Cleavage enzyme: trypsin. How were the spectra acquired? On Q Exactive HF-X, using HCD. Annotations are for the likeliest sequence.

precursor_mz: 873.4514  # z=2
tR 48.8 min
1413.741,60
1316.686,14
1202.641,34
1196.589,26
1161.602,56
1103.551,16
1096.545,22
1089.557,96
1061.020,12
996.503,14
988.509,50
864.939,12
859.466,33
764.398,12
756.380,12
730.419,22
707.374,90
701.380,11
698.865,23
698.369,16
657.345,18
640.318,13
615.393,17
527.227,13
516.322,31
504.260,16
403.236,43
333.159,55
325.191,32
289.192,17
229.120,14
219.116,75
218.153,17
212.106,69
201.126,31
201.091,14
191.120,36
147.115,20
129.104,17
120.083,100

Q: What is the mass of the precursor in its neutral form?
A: (m/z − 1.00728) × 2 = 1744.888 Da.

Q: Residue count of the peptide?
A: Length: 16 residues.

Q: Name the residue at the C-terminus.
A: K, that is, lysine.

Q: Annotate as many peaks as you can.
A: 147.115 = y(1); 218.153 = y(2); 289.192 = y(3); 403.236 = y(4); 516.322 = y(5); 615.393 = y(6); 730.419 = y(7); 859.466 = y(8); 988.509 = y(9); 1089.557 = y(10); 1202.641 = y(11); 1316.686 = y(12); 1413.741 = y(13); 707.374 = y(13)++; 764.398 = y(14)++; 219.116 = b(2); 333.159 = b(3); 657.345 = b(6); 129.104 = y(1)-H2O; 201.126 = y(2)-NH3; 698.369 = y(13)-H2O++; 698.865 = y(13)-NH3++; 527.227 = b(5)-NH3; 640.318 = b(6)-NH3; 191.120 = a(2); 864.939 = p-NH3++; 212.106 = int NP; 325.191 = int PNL; 120.083 = imm(F)

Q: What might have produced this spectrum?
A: FANPNLTEEDVINAAK (prob. 0.99)